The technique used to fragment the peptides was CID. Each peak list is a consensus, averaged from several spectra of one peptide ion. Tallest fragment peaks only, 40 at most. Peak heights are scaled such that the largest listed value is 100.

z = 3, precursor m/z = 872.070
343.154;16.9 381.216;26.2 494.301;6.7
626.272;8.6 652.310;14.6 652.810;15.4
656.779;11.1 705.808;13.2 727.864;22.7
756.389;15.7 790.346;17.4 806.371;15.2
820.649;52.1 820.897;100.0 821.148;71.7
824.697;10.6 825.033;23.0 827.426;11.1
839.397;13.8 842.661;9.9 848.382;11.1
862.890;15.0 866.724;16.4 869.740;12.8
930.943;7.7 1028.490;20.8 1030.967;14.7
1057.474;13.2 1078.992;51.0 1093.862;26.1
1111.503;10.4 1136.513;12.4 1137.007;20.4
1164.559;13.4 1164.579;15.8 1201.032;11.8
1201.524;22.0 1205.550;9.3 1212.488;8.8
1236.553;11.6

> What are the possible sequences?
{"AAAEDPAEAEAGEVVFDDAFDIPHK": 0.99}

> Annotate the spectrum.
343.154 = b4; 381.216 = y3; 494.301 = y4; 626.272 = b7; 652.310 = y11²⁺; 652.810 = y11²⁺ 13C; 756.389 = y6; 824.697 = y23³⁺; 825.033 = y23³⁺ 13C; 827.426 = y7; 848.382 = y24³⁺; 1057.474 = y9; 1078.992 = y20²⁺; 1136.513 = y21²⁺; 1137.007 = y21²⁺ 13C; 1201.032 = y22²⁺; 1201.524 = y22²⁺ 13C; 1212.488 = b13; 1236.553 = y23²⁺